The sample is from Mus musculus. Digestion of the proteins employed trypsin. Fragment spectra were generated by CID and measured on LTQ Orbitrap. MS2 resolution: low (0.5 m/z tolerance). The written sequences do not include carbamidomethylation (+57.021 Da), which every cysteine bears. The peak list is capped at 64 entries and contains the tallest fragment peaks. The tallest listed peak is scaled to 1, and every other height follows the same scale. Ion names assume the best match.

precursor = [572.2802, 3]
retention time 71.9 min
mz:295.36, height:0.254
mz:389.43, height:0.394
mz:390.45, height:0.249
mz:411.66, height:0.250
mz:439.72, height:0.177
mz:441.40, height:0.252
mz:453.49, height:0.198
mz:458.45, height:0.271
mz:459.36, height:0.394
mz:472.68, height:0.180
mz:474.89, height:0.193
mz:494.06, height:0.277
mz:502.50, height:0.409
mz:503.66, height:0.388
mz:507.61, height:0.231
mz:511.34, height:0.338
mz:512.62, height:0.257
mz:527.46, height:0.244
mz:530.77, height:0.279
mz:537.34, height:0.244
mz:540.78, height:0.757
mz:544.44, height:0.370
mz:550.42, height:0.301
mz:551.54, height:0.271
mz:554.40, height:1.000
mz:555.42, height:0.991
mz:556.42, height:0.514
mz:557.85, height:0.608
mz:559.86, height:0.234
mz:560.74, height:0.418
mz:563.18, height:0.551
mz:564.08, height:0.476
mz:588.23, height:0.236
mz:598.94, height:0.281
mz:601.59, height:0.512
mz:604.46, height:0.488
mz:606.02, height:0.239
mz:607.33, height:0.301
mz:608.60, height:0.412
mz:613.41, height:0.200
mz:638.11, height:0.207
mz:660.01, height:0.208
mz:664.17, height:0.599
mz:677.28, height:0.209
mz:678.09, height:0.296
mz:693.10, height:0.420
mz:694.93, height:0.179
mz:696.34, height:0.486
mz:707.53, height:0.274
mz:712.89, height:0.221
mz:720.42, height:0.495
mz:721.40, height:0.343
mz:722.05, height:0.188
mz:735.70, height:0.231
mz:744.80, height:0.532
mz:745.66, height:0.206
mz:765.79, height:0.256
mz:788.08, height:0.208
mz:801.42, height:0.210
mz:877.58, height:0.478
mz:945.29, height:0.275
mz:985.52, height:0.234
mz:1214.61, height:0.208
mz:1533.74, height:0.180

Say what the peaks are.
389.43 y3+ +LTR; 502.50 y4+ +I; 601.59 y5+ +V; 877.58 y7+ +FE; 439.72 y7++; 801.42 y13++; 604.46 b5+; 985.52 b8+ +SM[Oxidation]F; 557.85 b9++ +E; 607.33 b10++ +V; 664.17 b11++ +I; 720.42 b12++ +L

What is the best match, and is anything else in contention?
- LCCGLSM[Oxidation]FEVILTR 99%

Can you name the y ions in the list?
y3, y4, y5, y7 and y13.

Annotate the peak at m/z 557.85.
Peak m/z 557.85 -> b9++: the first 9 residues (LCCGLSMFE), charge 2+.

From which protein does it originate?
Cytoplasmic FMR1-interacting protein 1 (Cyfip1, Q7TMB8), residues 1086 to 1099; the same sequence is also encoded elsewhere (other genes: 1).

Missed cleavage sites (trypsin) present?
No missed cleavages.